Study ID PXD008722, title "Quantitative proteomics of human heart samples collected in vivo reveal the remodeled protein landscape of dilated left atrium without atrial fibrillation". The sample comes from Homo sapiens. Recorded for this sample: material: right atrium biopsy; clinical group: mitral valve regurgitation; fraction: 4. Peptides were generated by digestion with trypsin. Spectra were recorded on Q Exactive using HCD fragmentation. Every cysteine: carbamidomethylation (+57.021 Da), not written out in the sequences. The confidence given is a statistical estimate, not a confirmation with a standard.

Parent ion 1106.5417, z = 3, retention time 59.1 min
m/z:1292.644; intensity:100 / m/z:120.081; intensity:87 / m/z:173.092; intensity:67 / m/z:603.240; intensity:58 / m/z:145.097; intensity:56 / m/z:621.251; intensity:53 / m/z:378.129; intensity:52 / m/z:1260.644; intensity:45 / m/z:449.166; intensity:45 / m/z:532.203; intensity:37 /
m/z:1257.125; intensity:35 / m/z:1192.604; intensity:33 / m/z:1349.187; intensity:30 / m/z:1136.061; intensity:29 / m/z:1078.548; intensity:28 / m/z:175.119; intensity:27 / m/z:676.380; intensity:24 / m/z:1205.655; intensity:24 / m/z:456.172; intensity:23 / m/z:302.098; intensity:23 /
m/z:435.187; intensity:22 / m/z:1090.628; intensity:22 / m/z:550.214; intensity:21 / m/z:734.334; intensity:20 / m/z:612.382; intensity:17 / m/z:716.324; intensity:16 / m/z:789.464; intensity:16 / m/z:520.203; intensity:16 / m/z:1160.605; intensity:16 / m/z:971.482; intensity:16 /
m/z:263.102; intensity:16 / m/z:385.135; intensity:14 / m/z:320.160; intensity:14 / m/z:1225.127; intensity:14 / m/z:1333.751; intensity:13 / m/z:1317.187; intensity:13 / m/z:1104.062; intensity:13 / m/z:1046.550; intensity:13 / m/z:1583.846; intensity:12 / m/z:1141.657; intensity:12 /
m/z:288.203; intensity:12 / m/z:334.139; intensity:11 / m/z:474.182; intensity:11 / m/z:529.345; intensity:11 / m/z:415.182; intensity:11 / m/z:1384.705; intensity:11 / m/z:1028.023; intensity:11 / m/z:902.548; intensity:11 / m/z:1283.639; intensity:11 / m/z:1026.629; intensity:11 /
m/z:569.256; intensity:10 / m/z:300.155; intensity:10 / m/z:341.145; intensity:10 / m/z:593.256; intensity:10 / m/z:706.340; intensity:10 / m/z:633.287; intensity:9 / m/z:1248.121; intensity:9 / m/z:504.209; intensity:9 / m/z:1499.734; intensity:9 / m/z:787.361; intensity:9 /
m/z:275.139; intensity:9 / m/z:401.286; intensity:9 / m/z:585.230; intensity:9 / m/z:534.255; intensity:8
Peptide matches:
#1 TAFDDAIAELDTLNEDSYKDSTLIM[+15.9949]QLLR: 0.99
Molecular formula: C143H229N35O53S; Precursor mass error: +0.4 ppm; Explained intensity: 91%; Bonds covered: 23 of 28; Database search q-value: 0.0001; Protein: 14-3-3 protein gamma (YWHAG, P61981); Precursor neutral mass: 3316.603 Da; Order not shown by the fragments: T1-A2, N14-D16, S17-Y18, S21-T22
Fragment assignments:
175.119 → y1 +R
288.203 → y2 +L
401.286 → y3 +L
529.345 → y4 +Q
676.380 → y5 +M[+15.9949]
789.464 → y6 +I
902.548 → y7 +L
1090.628 → y9 +ST
1205.655 → y10 +D
1333.751 → y11 +K
1583.846 → y13 +SY
971.482 → y16 2+ +NED
1028.023 → y17 2+ +L
1078.548 → y18 2+ +T
1136.061 → y19 2+ +D
1192.604 → y20 2+ +L
1257.125 → y21 2+ +E
1292.644 → y22 2+ +A
1349.187 → y23 2+ +I
1384.705 → y24 2+ +A
1499.734 → y26 2+ +DD
173.092 → b2 +TA
320.160 → b3 +F
435.187 → b4 +D
550.214 → b5 +D
621.251 → b6 +A
734.334 → b7 +I
612.382 → y5-CH4SO
1026.629 → y9-CH4SO
1141.657 → y10-CH4SO
1046.550 → y18-CH4SO 2+
1104.062 → y19-CH4SO 2+
1160.605 → y20-CH4SO 2+
1225.127 → y21-CH4SO 2+
1248.121 → y21-H2O 2+
1260.644 → y22-CH4SO 2+
1283.639 → y22-H2O 2+
1317.187 → y23-CH4SO 2+
532.203 → b5-H2O
603.240 → b6-H2O
716.324 → b7-H2O
787.361 → b8-H2O
145.097 → a2
593.256 → a6
706.340 → a7
263.102 → internal-FD
300.155 → internal-DAI
302.098 → internal-DDA
334.139 → internal-AFD
378.129 → internal-FDD
415.182 → internal-DDAI
449.166 → internal-AFDD
120.081 → imm. F